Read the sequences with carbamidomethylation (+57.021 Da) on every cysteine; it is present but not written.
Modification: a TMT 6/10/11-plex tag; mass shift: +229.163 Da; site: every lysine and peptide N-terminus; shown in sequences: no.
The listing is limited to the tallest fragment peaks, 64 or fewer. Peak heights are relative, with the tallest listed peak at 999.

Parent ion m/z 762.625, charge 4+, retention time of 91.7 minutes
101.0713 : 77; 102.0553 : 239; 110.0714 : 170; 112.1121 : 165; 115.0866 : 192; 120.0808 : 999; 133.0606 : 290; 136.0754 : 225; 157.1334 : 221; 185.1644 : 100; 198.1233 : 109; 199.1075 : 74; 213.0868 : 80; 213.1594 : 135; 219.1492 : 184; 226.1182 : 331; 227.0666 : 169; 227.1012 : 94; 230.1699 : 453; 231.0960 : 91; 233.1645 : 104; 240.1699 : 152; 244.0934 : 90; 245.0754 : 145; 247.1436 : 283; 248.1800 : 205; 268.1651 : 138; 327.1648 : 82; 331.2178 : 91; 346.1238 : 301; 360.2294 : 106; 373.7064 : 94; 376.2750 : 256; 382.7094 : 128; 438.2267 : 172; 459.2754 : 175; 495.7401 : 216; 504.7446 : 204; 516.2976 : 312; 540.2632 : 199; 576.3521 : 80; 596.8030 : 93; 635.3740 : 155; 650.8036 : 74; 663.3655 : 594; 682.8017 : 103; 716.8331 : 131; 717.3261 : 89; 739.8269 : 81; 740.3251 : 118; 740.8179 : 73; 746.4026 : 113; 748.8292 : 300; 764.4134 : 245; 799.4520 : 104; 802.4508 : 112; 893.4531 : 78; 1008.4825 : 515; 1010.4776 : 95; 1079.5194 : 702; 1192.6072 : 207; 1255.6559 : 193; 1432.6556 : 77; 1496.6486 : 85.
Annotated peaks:
y1	133.0606
y10	1496.6486
y10++	748.8292
b1	331.2178
b2	459.2754
b3	516.2976
b4	663.3655
b5	764.4134
b6	893.4531
b7	1008.4825
b8	1079.5194
b9	1192.6072
b18++	1255.6559
y2-H2O	244.0934
y2-NH3	245.0754
y10-CH4SO	1432.6556
y10-CH4SO++	716.8331
y10-H2O++	739.8269
b5-H2O	746.4026
a4	635.3740
int IV-CO	185.1644
int PQ-CO	198.1233
int TE-H2O	213.0868
int IV	213.1594
int VF-CO	219.1492
int PQ	226.1182
int TE	231.0960
int VF	247.1436
int PQT	327.1648
int TED	346.1238
int IVF	360.2294
int PQTDK	799.4520
immonium Q	101.0713
immonium E	102.0553
immonium F	120.0808
whole tag	230.1699
y10-H2O++ isotope	740.3251
Peptide call: TQGFTEDAIVFLPQTDKCM[Oxidation]EEN
Assignment confidence: good, 95%
PTMs: oxidation on M19 | Monoisotopic mass: 3046.4669 Da | Explained intensity: 68% | Backbone bonds with an ion: 12 of 21 | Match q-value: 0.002 | Observed mass: 3046.471 Da | Specificity: one end was not made by the enzyme

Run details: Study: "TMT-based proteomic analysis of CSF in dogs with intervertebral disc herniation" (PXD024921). The sample comes from Canis lupus familiaris. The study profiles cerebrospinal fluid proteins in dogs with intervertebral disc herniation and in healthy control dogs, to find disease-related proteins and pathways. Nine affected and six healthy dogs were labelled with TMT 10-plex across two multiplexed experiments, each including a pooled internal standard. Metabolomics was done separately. Experimental condition: material: cerebrospinal fluid; multiplexed groups: intervertebral disc herniation and healthy control, with pooled internal standard. The protease here was trypsin. Spectra from Q Exactive Plus.